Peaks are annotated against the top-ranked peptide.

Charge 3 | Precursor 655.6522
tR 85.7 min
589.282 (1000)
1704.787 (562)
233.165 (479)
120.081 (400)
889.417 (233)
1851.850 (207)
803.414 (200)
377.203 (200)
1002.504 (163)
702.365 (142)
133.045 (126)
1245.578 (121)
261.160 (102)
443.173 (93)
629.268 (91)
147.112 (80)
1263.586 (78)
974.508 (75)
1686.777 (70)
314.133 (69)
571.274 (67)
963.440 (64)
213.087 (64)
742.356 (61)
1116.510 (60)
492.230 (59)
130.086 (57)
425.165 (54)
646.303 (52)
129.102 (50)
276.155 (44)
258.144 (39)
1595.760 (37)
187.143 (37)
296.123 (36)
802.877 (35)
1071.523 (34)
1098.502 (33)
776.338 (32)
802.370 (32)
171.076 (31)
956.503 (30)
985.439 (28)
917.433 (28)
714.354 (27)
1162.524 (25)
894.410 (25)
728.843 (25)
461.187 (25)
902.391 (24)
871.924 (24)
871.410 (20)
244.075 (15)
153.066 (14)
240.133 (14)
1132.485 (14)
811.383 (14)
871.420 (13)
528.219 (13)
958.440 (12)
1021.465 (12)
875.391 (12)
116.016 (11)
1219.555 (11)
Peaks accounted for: 147.112 = y1+ +K; 276.155 = y2+ +E; 377.203 = y3+ +T; 492.230 = y4+ +D; 589.282 = y5+ +P; 702.365 = y6+ +L; 803.414 = y7+ +T; 963.440 = y8+ +C(+57.02); 728.843 = y12++; 802.370 = y13++ +F; 1704.787 = y14+ +T; 1851.850 = y15+ +F; 261.160 = b2+ +LF; 889.417 = b7+; 1002.504 = b8+ +I; 1162.524 = b9+ +C(+57.02); 1263.586 = b10+ +T; 129.102 = y1-H2O+; 130.086 = y1-NH3+; 258.144 = y2-H2O+; 571.274 = y5-H2O+; 1686.777 = y14-H2O+; 917.433 = y15-H2O++; 871.410 = b7-H2O+; 1245.578 = b10-H2O+; 233.165 = a2+; 974.508 = a8+; 213.087 = internal PD; 296.123 = internal PDT-H2O; 314.133 = internal PDT; 443.173 = internal PDTE; 528.219 = internal FH(+57.02)AD; 120.081 = imm F; 133.045 = imm C(cam); 802.877 = y13++ isotope
Rank 1: LFTFH(+57.02)ADIC(+57.02)TLPDTEK [0.70] / another sequence or form [0.30]

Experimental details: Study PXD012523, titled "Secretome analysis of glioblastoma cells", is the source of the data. Material from Homo sapiens was analysed. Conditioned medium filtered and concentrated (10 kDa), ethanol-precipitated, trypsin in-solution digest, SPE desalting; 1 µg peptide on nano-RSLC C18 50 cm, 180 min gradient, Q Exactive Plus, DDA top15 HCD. Sample details: strain: LN308 glioblastoma cell line; material: conditioned medium (secretome); medium: serum-free DMEM; extract: ethanol-precipitated proteins, tryptic digest. Enzymatic digestion was performed using trypsin.